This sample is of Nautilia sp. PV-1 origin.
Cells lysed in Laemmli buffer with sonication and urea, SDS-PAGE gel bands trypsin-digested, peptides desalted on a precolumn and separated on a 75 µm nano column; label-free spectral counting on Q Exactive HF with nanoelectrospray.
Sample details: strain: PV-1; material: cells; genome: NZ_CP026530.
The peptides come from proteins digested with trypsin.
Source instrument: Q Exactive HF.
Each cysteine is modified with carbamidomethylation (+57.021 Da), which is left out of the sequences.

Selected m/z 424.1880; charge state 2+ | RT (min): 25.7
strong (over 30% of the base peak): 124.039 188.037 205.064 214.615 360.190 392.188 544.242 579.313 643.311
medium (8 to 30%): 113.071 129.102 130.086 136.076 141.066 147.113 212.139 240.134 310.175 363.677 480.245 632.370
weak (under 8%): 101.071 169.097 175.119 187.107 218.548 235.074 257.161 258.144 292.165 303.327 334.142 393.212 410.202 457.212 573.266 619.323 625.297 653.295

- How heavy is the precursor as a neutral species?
  846.361 Da; that is (m/z − 1.00728) times 2.

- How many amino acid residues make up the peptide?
  It contains 7 residues.

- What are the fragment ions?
  y1 +K 147.113
y2 +Y 310.175
y3 +M(ox) 457.212
y4 +S 544.242
y5 +V 643.311
b2 +GM(ox) 205.064
y1-H2O 129.102
y1-NH3 130.086
y2-H2O 292.165
y3-CH4SO 393.212
y4-CH4SO 480.245
y5-CH4SO 579.313
y5-H2O 625.297
b2-CH4SO 141.066
b3-CH4SO 240.134
precursor-CH4SO++ 392.188
int. M(ox)VS 334.142
imm(Y) 136.076

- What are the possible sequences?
  GM(ox)VSM(ox)YK (0.99)

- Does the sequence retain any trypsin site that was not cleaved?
  Count: 0.

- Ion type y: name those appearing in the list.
  y1, y2, y3, y4 and y5.